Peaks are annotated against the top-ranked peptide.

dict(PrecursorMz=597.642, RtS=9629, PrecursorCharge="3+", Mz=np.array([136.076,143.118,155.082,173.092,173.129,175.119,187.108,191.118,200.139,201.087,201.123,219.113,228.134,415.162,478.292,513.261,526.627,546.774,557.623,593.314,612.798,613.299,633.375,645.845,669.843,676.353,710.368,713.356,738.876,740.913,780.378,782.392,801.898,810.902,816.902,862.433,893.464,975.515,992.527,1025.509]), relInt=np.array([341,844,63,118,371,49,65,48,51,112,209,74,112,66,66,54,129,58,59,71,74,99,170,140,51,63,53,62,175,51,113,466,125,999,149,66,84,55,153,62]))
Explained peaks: 175.119 is y1 +R; 478.292 is y3 +RF; 593.314 is y4 +D; 546.774 is y9^2+; 645.845 is y11^2+ +VV; 710.368 is y12^2+ +E; 738.876 is y13^2+ +G; 782.392 is y14^2+ +S; 810.902 is y15^2+ +G; 228.134 is b2 +[+57.0215]-IG; 801.898 is y15-H2O^2+; 143.118 is a1; 200.139 is a2; 173.092 is internal AE-CO; 201.087 is internal AE
Candidate sequences:
1. [+57.0215]-IGSGEVVAELADDRFR, leaning
Observed mass: 1789.904 Da

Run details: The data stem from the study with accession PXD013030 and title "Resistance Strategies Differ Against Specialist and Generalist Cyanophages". Sample details: organism: Synechococcus; treatment: cyanophage infection. The proteins underwent trypsin digestion. Spectra were acquired by HCD fragmentation; the instrument was Q Exactive.